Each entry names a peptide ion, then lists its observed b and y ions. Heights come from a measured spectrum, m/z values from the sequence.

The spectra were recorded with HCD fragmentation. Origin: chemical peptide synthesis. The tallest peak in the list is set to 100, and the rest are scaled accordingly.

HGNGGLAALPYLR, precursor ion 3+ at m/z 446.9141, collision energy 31
• 175.119	8 = y1
• 195.088	2 = b2
• 268.632	2 = b6++
• 274.663	19 = y4++
• 288.203	4 = y2
• 304.151	8 = b7++
• 366.152	2 = b4
• 423.173	15 = b5
• 451.266	10 = y3
• 536.258	32 = b6
• 548.319	100 = y4
• 607.295	31 = b7
• 661.403	8 = y5
• 678.332	33 = b8
• 732.440	11 = y6
• 791.416	2 = b9
• 803.477	4 = y7

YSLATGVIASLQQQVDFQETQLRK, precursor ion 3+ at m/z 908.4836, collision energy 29
• 147.113	2 = y1
• 251.103	44 = b2
• 303.214	14 = y2
• 364.187	24 = b3
• 416.298	8 = y3
• 435.224	20 = b4
• 525.291	6 = y8++
• 536.271	5 = b5
• 544.357	10 = y4
• 582.804	3 = y9++
• 593.293	7 = b6
• 632.338	3 = y10++
• 645.404	22 = y5
• 692.361	9 = b7
• 760.397	10 = y12++
• 774.447	17 = y6
• 805.445	2 = b8
• 824.426	15 = y13++
• 876.483	2 = b9
• 880.968	13 = y14++
• 902.505	21 = y7
• 924.484	49 = y15++
• 960.003	77 = y16++
• 1016.545	100 = y17++
• 1049.574	40 = y8
• 1066.079	22 = y18++
• 1094.590	80 = y19++
• 1145.114	80 = y20++
• 1164.601	48 = y9
• 1180.632	49 = y21++
• 1237.174	15 = y22++
• 1263.669	31 = y10
• 1280.690	9 = y23++
• 1391.728	23 = y11
• 1519.786	20 = y12
• 1647.845	15 = y13
• 1760.929	3 = y14
• 1847.961	6 = y15
• 1918.998	3 = y16

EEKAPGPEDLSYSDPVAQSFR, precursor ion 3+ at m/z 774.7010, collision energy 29
• 175.119	3 = y1
• 259.092	2 = b2
• 322.187	2 = y2
• 387.187	2 = b3
• 402.722	32 = y7++
• 409.219	7 = y3
• 458.225	12 = b4
• 460.235	2 = y8++
• 477.214	2 = b9++
• 533.756	1 = b10++
• 537.278	10 = y4
• 555.277	1 = b5
• 577.272	3 = b11++
• 585.283	2 = y10++
• 608.315	30 = y5
• 612.299	2 = b6
• 702.320	1 = b13++
• 707.383	11 = y6
• 759.833	1 = b14++
• 804.436	100 = y7
• 838.394	2 = b8
• 884.413	1 = y16++
• 919.463	22 = y8
• 932.939	3 = y17++
• 953.421	7 = b9
• 1006.495	36 = y9
• 1032.505	1 = y19++
• 1066.505	4 = b10
• 1153.537	5 = b11
• 1169.559	15 = y10
• 1256.591	15 = y11
• 1316.600	1 = b12
• 1484.702	1 = y13
• 1518.659	4 = b14

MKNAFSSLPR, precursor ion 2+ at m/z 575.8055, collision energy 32
• 175.119	8 = y1
• 260.143	16 = b2
• 272.172	8 = y2
• 374.186	11 = b3
• 385.256	2 = y3
• 445.223	4 = b4
• 472.288	6 = y4
• 510.285	20 = y9++
• 559.320	27 = y5
• 592.291	2 = b5
• 679.323	1 = b6
• 706.388	38 = y6
• 777.425	37 = y7
• 891.468	100 = y8
• 1019.563	6 = y9

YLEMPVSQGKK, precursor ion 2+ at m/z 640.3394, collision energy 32
• 147.113	3 = y1
• 275.208	1 = y2
• 277.155	58 = b2
• 332.229	5 = y3
• 372.224	12 = y7++
• 406.197	48 = b3
• 437.744	5 = y8++
• 460.288	4 = y4
• 502.266	3 = y9++
• 537.238	3 = b4
• 547.320	18 = y5
• 558.808	4 = y10++
• 646.388	5 = y6
• 743.441	100 = y7
• 874.482	30 = y8
• 1003.524	48 = y9
• 1116.608	5 = y10

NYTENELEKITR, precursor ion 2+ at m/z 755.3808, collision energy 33
• 175.119	26 = y1
• 276.167	35 = y2
• 278.114	72 = b2
• 379.161	20 = b3
• 380.240	1 = y6++
• 389.251	33 = y3
• 444.761	2 = y7++
• 501.783	17 = y8++
• 508.204	4 = b4
• 517.346	42 = y4
• 566.304	12 = y9++
• 616.828	69 = y10++
• 622.247	1 = b5
• 646.388	40 = y5
• 698.359	27 = y11++
• 751.289	7 = b6
• 759.472	49 = y6
• 864.373	2 = b7
• 888.515	28 = y7
• 993.416	2 = b8
• 1002.558	69 = y8
• 1131.600	61 = y9
• 1232.648	100 = y10
• 1234.595	3 = b10
• 1335.643	1 = b11
• 1395.711	2 = y11